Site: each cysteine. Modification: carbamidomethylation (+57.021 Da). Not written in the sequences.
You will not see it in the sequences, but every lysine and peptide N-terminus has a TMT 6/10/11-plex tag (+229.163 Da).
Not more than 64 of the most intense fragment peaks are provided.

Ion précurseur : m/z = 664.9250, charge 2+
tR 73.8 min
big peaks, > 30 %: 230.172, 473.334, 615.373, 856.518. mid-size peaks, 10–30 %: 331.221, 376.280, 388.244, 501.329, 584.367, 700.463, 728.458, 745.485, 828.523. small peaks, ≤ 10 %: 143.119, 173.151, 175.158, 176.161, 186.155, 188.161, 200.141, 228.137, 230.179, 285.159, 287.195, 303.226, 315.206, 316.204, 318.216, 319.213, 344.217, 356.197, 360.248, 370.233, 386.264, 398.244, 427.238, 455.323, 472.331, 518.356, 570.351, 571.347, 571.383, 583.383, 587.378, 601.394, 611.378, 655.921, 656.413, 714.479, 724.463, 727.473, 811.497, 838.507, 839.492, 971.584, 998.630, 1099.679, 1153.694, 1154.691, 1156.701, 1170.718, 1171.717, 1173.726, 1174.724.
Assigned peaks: y2 (473.334); b4 (615.373); tag ion (230.172); b6 (856.518); b5 (728.458); b2 (388.244); y5 (828.523); b3 (501.329); a5 (700.463); y1 (376.280); b1 (331.221); y3-NH3 (584.367); a1 (303.226); a4 (587.378); y3 (601.394); internal GIN (285.159); y3-H2O (583.383); parent-NH3²⁺ (656.413); y4 (714.479); b6-NH3 (839.492); internal IN (228.137); y7 (998.630); y5-NH3 (811.497); internal IN-CO (200.141); a2 (360.248); parent-H2O²⁺ (655.921); internal NLQ (356.197); internal GINL (398.244); b2-H2O (370.233); b6-H2O (838.507); y2-H2O (455.323)
Peptide: TGINLQPK, probability 0.99
Molecular formula: C54[13C]8H107N13[15N]2O16; Calculated monoisotopic mass: 1327.8229 Da; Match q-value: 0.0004; Species: Desulfitobacterium hafniense; Observed mass: 1327.835 Da; Order not fixed by the main ion series: none

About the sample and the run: Sample source (organism): Desulfitobacterium hafniense DCB-2. Desulfitobacterium hafniense strain DCB-2 was grown in six conditions (pyruvate fermentation and five respiratory combinations of electron donors: pyruvate, lactate, H2; and acceptors: fumarate, the organohalide 3-chloro-4-hydroxyphenylacetate) to identify proteins linked to each energy metabolism. Triplicate cultures (18 samples) were split over two TMT10plex sets with a pooled bridge channel, each set fractionated into 12 OFF-Gel fractions. Sample details: strain: DCB-2; material: cells; extract: OFF-Gel peptide fraction; fraction: 12. The protease here was trypsin. Spectra were acquired by HCD fragmentation; the instrument was Orbitrap Fusion Lumos.